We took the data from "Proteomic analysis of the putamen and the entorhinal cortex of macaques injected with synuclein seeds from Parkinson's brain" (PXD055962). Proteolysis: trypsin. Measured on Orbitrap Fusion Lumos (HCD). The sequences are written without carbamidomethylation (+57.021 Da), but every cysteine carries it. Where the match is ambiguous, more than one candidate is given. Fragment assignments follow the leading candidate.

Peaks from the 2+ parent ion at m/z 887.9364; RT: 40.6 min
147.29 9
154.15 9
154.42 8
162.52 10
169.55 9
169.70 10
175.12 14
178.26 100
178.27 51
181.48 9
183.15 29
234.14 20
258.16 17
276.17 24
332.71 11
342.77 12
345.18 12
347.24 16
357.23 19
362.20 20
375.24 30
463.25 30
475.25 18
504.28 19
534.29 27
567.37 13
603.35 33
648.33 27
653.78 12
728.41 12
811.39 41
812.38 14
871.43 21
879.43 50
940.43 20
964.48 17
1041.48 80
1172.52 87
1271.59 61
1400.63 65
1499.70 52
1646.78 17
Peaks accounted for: 1172.52 y10+, 1041.48 y9+, 1400.63 y12+, 1271.59 y11+, 1499.70 y13+, 879.43 precursor-NH3++, 811.39 y7+, 603.35 b5+, 463.25 y4+, 375.24 b3+, 534.29 y5+, 648.33 y6+, 276.17 b2+, 234.14 y2+, 362.20 y3+, 940.43 y8+, 504.28 b4+, 357.23 b3-H2O+, 475.25 int FVEV, 258.16 b2-H2O+, 964.48 b8+, 1646.78 y14+, 347.24 a3+, 345.18 y3-NH3+
Proposed sequence: KFVEVMTEYNATQSK (confidence 99%)
Modified residues: none
Formula: C78H123N19O26S
Calculated monoisotopic mass: 1773.8607 Da
Mass error: -1.4 ppm
Explained intensity: 69%
Bonds covered: 13 of 14
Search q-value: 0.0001
Stretches of unproven order: S14-K15